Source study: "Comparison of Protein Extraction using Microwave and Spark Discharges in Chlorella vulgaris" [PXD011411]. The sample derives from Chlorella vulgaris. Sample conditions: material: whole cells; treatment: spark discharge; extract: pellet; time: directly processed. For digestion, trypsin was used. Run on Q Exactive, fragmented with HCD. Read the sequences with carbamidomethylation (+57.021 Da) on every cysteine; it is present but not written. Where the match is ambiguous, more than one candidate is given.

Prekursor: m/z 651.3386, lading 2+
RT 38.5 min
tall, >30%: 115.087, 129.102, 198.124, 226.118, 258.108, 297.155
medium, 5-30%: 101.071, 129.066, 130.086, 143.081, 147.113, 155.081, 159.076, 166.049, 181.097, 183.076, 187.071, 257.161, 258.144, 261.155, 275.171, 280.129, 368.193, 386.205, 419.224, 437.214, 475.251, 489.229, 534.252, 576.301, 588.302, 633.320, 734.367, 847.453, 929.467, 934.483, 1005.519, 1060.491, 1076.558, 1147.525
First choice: [+26.0157]-AQAASLTGTAEQK
Probability correct: 0.90
Calculated monoisotopic mass: 1300.6623 Da; Precursor mass error: +0.3 ppm; Share of listed intensity explained: 82%; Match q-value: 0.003; Observed mass: 1300.663 Da; Order not shown by the fragments: A1-Q2, A10-E11
Peak annotations:
101.07  immonium Q
115.09  AA-CO internal
129.10  y1-H2O
130.09  y1-NH3
143.08  AA internal
147.11  y1
159.08  AS internal
198.12  a2
226.12  b2
257.16  y2-H2O
258.11  EQ internal
258.14  y2-NH3
275.17  y2
280.13  b3-NH3
297.16  b3
368.19  b4
386.21  y3-H2O
437.21  b5-H2O
475.25  y4
576.30  y5
633.32  y6
734.37  y7
847.45  y8
934.48  y9
1005.52  y10
1076.56  y11